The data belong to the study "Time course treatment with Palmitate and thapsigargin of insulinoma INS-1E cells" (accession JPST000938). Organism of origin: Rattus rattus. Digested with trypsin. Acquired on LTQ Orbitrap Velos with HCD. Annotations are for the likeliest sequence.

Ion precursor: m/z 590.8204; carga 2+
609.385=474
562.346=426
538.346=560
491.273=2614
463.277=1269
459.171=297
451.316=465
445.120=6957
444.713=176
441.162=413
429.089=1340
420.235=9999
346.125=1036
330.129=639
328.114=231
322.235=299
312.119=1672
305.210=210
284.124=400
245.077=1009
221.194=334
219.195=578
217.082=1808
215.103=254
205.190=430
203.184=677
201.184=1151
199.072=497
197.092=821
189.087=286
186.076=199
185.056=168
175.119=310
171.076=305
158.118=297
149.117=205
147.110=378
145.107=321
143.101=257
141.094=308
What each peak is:
b2-H2O: 197.092
b2: 215.103
whole tag: 305.210
b3-H2O: 312.119
b3: 330.129
b4-H2O: 441.162
y1: 451.316
b4: 459.171
y2: 538.346
y3: 609.385
Sequence: [Acetyl]-ATDELASK[iTRAQ8plex]
Confidence: 90%
PTMs: acetylation on the N-terminus and an iTRAQ 8-plex tag on K8
Elemental formula: C43[13C]7H85N12[15N]O19
Mass error: -2.3 ppm
Explained intensity: 14%
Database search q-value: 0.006
Measured neutral mass: 1179.626 Da